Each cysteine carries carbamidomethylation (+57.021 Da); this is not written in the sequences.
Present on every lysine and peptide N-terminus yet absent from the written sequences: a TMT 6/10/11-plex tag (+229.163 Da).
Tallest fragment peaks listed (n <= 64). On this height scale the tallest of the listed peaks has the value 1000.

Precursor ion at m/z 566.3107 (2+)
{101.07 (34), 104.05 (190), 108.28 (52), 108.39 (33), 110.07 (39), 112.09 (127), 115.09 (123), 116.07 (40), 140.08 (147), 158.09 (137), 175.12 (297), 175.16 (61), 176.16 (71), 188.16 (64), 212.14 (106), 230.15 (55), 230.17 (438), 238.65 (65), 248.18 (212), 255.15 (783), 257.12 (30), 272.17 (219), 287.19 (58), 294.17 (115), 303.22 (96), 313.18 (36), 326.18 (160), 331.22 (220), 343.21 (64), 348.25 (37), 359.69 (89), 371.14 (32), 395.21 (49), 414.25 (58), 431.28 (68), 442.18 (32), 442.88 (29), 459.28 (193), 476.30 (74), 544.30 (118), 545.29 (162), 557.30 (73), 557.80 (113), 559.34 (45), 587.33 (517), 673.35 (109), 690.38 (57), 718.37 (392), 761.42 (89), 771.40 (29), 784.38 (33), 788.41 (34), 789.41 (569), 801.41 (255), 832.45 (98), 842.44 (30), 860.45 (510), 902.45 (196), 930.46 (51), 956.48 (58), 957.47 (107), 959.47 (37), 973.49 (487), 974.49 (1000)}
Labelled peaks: 175.12 -> y1, 272.17 -> y2, 343.21 -> y3, 414.25 -> y4, 545.29 -> y5, 673.35 -> y6, 801.41 -> y7, 331.22 -> b1, 459.28 -> b2, 587.33 -> b3, 718.37 -> b4, 789.41 -> b5, 860.45 -> b6, 158.09 -> y1-17, 255.15 -> y2-17, 326.18 -> y3-17, 784.38 -> y7-17, 771.40 -> b5-18, 842.44 -> b6-18, 303.22 -> a1, 431.28 -> a2, 559.34 -> a3, 690.38 -> a4, 761.42 -> a5, 832.45 -> a6, 557.30 -> precursor-18^2, 557.80 -> precursor-17^2, 257.12 -> internal QQ, 101.07 -> imm. Q, 104.05 -> imm. M, 112.09 -> imm. R-17, 230.17 -> tag ion
Interpretation: TQQMAAPR [very high]
Mods: only the fixed ones | Elemental formula: C44[13C]4H83N14[15N]O14S | Mass error: -0.1 ppm | Intensity explained: 63% | Bonds covered: 7 of 7 | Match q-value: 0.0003 | Precursor neutral mass: 1130.607 Da

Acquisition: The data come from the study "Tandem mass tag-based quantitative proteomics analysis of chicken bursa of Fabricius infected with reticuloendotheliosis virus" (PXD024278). The sample was obtained from Gallus gallus. Conditions of this sample: strain: specific-pathogen-free chicken; material: bursa of Fabricius; fraction: 8. Proteins were cut into peptides with trypsin. Run on Q Exactive Plus, fragmented with HCD.